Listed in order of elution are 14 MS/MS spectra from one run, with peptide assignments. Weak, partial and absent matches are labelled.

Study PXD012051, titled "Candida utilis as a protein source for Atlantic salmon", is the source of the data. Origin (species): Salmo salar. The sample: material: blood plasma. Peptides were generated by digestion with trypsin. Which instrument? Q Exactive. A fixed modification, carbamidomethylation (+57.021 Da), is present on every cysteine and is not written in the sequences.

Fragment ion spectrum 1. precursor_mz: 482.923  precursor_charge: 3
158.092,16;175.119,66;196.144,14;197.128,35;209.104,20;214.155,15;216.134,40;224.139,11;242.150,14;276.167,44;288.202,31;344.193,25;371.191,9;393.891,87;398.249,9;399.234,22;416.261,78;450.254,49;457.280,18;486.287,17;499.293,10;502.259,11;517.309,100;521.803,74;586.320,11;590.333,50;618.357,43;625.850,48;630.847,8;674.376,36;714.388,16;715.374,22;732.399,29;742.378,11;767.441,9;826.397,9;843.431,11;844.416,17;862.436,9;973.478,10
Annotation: {"175.119": "y1 +R", "288.202": "y2 +L", "416.261": "y3 +Q", "517.309": "y4 +T", "618.357": "y5 +T", "732.399": "y6 +N", "216.134": "b2 +SK", "344.193": "b3 +Q", "457.280": "b4 +L", "586.320": "b5 +E", "158.092": "y1-NH3", "398.249": "y3-H2O", "399.234": "y3-NH3", "499.293": "y4-H2O", "714.388": "y6-H2O", "843.431": "y7-H2O", "844.416": "y7-NH3", "214.155": "internal QL-CO", "242.150": "internal QL", "371.191": "internal QLE"}
Assignment: SKQLEENTTQLR 0.99
Modifications: none
Molecular formula: C59H103N19O23
Organism: Salmo salar
Stretches of unproven order: S1-K2

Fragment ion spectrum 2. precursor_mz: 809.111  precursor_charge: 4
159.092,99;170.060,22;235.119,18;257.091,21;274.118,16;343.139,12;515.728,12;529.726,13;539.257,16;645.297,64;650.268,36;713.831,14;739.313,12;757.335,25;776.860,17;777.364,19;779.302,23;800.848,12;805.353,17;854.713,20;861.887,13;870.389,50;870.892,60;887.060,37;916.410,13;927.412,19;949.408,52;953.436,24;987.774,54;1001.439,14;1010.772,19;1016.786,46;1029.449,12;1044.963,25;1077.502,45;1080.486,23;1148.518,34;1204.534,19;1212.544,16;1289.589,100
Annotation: {"650.268": "y5", "779.302": "y6 +E", "949.408": "y8 +GL", "1077.502": "y9 +K", "539.257": "y9++", "1289.589": "y11 +PD", "645.297": "y11++", "713.831": "y12++ +H", "757.335": "y13++ +S", "870.389": "y15++ +PE", "927.412": "y16++ +N", "1148.518": "y20++", "1212.544": "y21++ +Q", "274.118": "b2 +WS", "861.887": "y15-NH3++", "343.139": "b3-H2O", "529.726": "b9-NH3++", "739.313": "b13-NH3++", "235.119": "internal PH", "159.092": "Imm-W", "870.892": "y15++ 13C"}
Assignment: WSSQSPHQHASFNPESHPDKGLESNNCR 0.90
Modifications: only the fixed ones
Molecular formula: C135H197N45O47S
Organism: Salmo salar
Stretches of unproven order: W1-S2, S3-H7, H9-F12, P14-E15, P18-D19, G21-L22, S24-R28

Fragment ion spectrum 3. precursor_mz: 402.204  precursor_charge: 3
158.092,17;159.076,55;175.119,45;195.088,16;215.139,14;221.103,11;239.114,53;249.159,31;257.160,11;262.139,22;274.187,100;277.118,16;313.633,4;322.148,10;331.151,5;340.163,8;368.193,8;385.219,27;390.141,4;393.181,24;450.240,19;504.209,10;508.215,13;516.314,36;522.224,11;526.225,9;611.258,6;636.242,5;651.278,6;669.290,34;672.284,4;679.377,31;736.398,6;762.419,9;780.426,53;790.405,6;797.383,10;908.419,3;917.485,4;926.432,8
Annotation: {"175.119": "y1 +R", "274.187": "y2 +V", "516.314": "y4 +LE", "679.377": "y5 +Y", "780.426": "y6 +T", "917.485": "y7 +H", "526.225": "b5", "158.092": "y1-NH3", "257.160": "y2-NH3", "385.219": "y3-H2O", "762.419": "y6-H2O", "450.240": "y7-H2O++", "508.215": "b5-H2O", "159.076": "a2", "221.103": "internal TH-H2O", "239.114": "internal TH", "340.163": "internal THT"}
Assignment: DATHTYLEVR 0.99
Modifications: none
Molecular formula: C52H81N15O18
Organism: Salmo salar
Stretches of unproven order: D1-T3, L7-E8

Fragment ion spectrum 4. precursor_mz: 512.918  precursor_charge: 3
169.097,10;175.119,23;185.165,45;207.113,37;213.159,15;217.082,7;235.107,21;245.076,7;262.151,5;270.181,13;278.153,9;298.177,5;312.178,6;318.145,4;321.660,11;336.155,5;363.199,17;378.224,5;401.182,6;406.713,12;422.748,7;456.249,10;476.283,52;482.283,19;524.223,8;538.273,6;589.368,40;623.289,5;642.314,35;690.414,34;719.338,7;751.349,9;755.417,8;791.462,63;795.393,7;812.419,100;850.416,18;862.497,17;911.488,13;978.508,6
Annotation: {"278.153": "y2 +MK", "524.223": "y4 +DM", "623.289": "y5 +V", "751.349": "y6 +Q", "850.416": "y7 +V", "978.508": "y8 +K", "719.338": "y12++"}
Assignment: VDENTKVQVDMMK 0.90
Modifications: none
Molecular formula: C63H109N17O23S2
Organism: Salmo salar
Stretches of unproven order: D2-T5, D10-M11, M12-K13
Probably mixed in: YATTIITSR, 2+, precursor 513.29. Ions: y1 175.119, b2 235.107, y2 262.151, b3 336.155, y3 363.199, y4 476.283, y5 589.368, y6 690.414, y7 791.462, y8 862.497

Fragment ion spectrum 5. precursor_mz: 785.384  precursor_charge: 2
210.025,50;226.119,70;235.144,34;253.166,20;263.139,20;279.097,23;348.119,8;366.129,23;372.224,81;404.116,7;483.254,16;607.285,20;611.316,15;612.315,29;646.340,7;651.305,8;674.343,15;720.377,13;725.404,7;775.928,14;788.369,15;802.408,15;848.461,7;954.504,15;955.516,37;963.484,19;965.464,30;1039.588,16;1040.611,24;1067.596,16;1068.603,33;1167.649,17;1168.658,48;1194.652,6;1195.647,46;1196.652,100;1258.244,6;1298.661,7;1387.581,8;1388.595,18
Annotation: {"607.285": "y6", "720.377": "y7 +L", "848.461": "y8 +K", "646.340": "y12++", "279.097": "b2 +YD", "366.129": "b3 +S", "963.484": "b8", "348.119": "b3-H2O"}
Assignment: YDSLQDKLGSAMNK 0.90
Modifications: none
Molecular formula: C66H108N18O24S
Organism: Salmo salar
Stretches of unproven order: Y1-D2, L4-D6, G9-K14

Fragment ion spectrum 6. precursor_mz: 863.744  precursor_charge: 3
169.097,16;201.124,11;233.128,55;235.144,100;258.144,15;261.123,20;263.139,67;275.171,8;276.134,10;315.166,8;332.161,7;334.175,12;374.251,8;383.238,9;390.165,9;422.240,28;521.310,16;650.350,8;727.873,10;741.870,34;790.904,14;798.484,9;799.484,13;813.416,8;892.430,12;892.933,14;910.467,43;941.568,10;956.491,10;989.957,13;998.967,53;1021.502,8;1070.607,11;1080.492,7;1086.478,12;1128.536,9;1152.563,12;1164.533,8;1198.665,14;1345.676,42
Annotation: {"275.171": "y2 +QK", "422.240": "y3 +F", "521.310": "y4 +V", "650.350": "y5 +E", "813.416": "y6 +Y", "910.467": "y7 +P", "1152.563": "y9 +NQ", "892.430": "y15++", "1128.536": "y19++", "263.139": "b2 +YV", "334.175": "b3 +A", "258.144": "y2-NH3", "1021.502": "y8-NH3", "989.957": "y17-NH3++", "235.144": "a2", "169.097": "internal AP", "233.128": "internal PY-CO", "261.123": "internal PY", "276.134": "internal FQ", "332.161": "internal APY", "390.165": "internal PYE", "892.933": "y15++ 13C"}
Assignment: YVAPYPDGTSEEKNQPYEVFQK 0.90
Modifications: none
Molecular formula: C118H169N27O39
Organism: Salmo salar
Stretches of unproven order: Y1-V2, P4-D7, G8-K13, N14-Q15, Q21-K22

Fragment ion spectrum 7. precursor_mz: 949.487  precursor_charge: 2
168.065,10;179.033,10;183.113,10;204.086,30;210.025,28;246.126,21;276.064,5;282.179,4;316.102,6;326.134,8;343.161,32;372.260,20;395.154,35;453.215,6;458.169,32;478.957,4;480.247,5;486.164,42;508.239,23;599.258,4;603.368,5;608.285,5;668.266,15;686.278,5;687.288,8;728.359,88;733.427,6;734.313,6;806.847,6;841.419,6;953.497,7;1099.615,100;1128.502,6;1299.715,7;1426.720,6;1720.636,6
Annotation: {"372.260": "y3 +PKK", "733.427": "y6 +FVD", "1099.615": "y10", "1299.715": "y12 +SL", "326.134": "b3 +(pyro)-QVD", "486.164": "b4 +C", "599.258": "b5 +L", "686.278": "b6 +S", "668.266": "b6-H2O", "183.113": "a2", "458.169": "a4"}
Assignment: (pyro)-QVDCLSLPPATFVDPKK 0.90
Modifications: cyclisation to pyroglutamate on the N-terminus
Molecular formula: C86H136N20O26S
Stretches of unproven order: Q1-D3, P8-T11, F12-D14, P15-K17

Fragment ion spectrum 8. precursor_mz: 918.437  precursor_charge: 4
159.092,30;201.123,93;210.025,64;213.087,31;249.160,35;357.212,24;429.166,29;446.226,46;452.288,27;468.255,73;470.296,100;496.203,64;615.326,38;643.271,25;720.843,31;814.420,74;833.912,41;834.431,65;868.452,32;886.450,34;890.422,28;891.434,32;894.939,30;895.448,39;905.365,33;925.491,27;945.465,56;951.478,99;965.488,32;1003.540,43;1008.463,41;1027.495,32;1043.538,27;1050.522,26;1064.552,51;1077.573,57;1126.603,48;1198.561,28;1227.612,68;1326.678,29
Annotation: {"468.255": "y4", "615.326": "y5 +F", "814.420": "y7 +AQ", "951.478": "y8 +H", "1064.552": "y9 +L", "1227.612": "y10 +Y", "1326.678": "y11 +V", "894.939": "y15++", "945.465": "y16++ +T", "357.212": "b3 +DIK", "470.296": "b4 +I", "965.488": "b9", "452.288": "b4-H2O", "201.123": "a2", "213.087": "internal PD", "496.203": "internal PEGPD", "643.271": "internal PEGPDF", "895.448": "y15++ 13C"}
Assignment: DIKIPEGPDFFDEDYTGNQYVYLHAQFPSHK 0.90
Modifications: none
Molecular formula: C170H236N40O52
Organism: Salmo salar
Stretches of unproven order: D1-K3, P5-D9, F10-Y15, G17-Y20, A25-Q26, P28-K31

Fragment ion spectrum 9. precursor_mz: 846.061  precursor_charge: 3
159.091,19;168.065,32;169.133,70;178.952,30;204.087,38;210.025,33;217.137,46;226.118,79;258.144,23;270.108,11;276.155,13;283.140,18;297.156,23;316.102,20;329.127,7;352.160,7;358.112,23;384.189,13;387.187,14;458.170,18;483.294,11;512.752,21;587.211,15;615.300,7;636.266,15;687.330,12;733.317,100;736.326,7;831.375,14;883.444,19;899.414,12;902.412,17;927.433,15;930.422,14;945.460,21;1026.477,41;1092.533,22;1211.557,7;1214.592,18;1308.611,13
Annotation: {"687.330": "y5", "1026.477": "y8 +PNQ", "1211.557": "y10 +GQ", "1308.611": "y11 +P", "270.108": "b3 +DPG", "831.375": "b7", "902.412": "b8 +A", "159.091": "Imm-W"}
Assignment: DPGVFWEAPQTPGQPNQCPWPK 0.90
Modifications: only the fixed ones
Molecular formula: C116H162N30O33S
Stretches of unproven order: D1-G3, V4-E7, P9-T11, G13-Q14, P15-Q17, C18-K22

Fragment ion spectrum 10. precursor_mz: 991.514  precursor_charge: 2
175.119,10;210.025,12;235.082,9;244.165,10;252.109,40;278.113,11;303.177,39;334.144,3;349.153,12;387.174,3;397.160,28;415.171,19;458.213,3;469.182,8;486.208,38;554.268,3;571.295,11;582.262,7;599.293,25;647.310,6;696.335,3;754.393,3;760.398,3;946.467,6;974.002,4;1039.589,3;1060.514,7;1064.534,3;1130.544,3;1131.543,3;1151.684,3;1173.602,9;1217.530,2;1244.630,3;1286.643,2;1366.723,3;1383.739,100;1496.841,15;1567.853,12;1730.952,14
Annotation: {"175.119": "y1 +R", "303.177": "y2 +Q", "647.310": "y5 +TQD", "760.398": "y6 +L", "946.467": "y7 +W", "1060.514": "y8 +N", "1173.602": "y9 +I", "1383.739": "y11 +PI", "1567.853": "y13 +AL", "252.109": "b2 +HN", "415.171": "b3 +Y", "486.208": "b4 +A", "599.293": "b5 +L", "1366.723": "y11-NH3", "235.082": "b2-NH3", "397.160": "b3-H2O", "469.182": "b4-NH3", "582.262": "b5-NH3", "387.174": "a3", "458.213": "a4", "571.295": "a5", "278.113": "internal NY", "349.153": "internal NYA"}
Assignment: HNYALPIINWLTQDQR 0.99
Modifications: none
Molecular formula: C90H136N26O25
Organism: Salmo salar
Stretches of unproven order: H1-N2, P6-I7, T12-D14

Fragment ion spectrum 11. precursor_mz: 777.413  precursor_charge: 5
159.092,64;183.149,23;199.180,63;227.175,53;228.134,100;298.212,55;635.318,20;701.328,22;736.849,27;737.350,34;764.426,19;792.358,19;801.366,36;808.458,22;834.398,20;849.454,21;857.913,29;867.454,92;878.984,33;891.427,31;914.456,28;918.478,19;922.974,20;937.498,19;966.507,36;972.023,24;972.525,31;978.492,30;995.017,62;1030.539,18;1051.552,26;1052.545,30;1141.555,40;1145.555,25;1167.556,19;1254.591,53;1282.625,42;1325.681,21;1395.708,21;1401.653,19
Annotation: {"808.458": "y7", "937.498": "y8 +E", "1167.556": "y10 +DD", "1254.591": "y11 +S", "1401.653": "y12 +F", "701.328": "y12++", "736.849": "y13++ +A", "801.366": "y14++ +E", "857.913": "y15++ +I", "914.456": "y16++ +L", "878.984": "b16++", "972.023": "b17++ +W", "792.358": "y14-H2O++", "159.092": "Imm-W", "737.350": "y13++ 13C", "972.525": "b17++ 13C"}
Assignment: LVKPLPADKFNTVFGEWILIEAFSDDEGYAEKLK 0.90
Modifications: none
Molecular formula: C183H276N40O53
Organism: Salmo salar
Stretches of unproven order: L1-E16, G28-K34

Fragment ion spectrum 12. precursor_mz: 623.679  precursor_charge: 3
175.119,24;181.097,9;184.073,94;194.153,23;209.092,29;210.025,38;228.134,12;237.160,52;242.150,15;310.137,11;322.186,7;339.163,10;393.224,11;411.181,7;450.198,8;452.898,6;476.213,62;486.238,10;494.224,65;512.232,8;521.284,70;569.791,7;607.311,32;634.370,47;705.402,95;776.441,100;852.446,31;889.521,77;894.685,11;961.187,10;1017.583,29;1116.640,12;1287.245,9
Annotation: {"175.119": "y1 +R", "322.186": "y2 +F", "393.224": "y3 +A", "521.284": "y4 +Q", "634.370": "y5 +I", "705.402": "y6 +A", "776.441": "y7 +A", "889.521": "y8 +L", "1017.583": "y9 +Q", "1116.640": "y10 +V", "209.092": "b2 +(pyro)-QP", "310.137": "b3 +T", "411.181": "b4 +T", "512.232": "b5 +T", "852.446": "b8 +LQV", "494.224": "b5-H2O", "607.311": "b6-H2O", "181.097": "a2", "228.134": "internal QV", "242.150": "internal LQ"}
Assignment: (pyro)-QPTTTLQVQLAAIQAFR 0.99
Modifications: cyclisation to pyroglutamate on the N-terminus
Molecular formula: C84H137N23O25
Organism: Salmo salar
Stretches of unproven order: Q1-P2, L6-Q7

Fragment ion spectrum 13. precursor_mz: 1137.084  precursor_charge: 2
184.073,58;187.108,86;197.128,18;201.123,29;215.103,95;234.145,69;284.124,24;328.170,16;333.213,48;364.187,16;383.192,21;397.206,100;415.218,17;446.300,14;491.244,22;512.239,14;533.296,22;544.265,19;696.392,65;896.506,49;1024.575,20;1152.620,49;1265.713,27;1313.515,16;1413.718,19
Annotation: {"234.145": "y2 +SK", "333.213": "y3 +V", "446.300": "y4 +L", "696.392": "y6 +SY", "896.506": "y8 +SI", "1024.575": "y9 +Q", "1152.620": "y10 +Q", "1265.713": "y11 +I", "215.103": "b2 +DV", "415.218": "b4 +IS", "397.206": "b4-H2O", "187.108": "a2", "201.123": "internal IS", "364.187": "internal SYI"}
Assignment: DVISVEDSYIQQSISYLVSK 0.99
Modifications: none
Molecular formula: C101H161N23O36
Stretches of unproven order: D1-V2, I3-S4, V5-Y9, S13-I14, S15-Y16, S19-K20

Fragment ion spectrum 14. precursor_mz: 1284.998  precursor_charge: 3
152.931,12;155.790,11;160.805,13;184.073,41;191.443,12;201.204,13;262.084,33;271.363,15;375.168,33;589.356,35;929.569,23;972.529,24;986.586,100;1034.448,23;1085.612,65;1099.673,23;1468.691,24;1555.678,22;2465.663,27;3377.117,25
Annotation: {"589.356": "y5", "929.569": "y9", "986.586": "y10 +G", "1099.673": "y11 +I", "262.084": "b2 +NM(ox)", "375.168": "b3 +L"}
Assignment: NM(ox)LPDTVSSTYITIEGDSLADTVINSIGGAVLSELIK 0.60; else none of these 0.40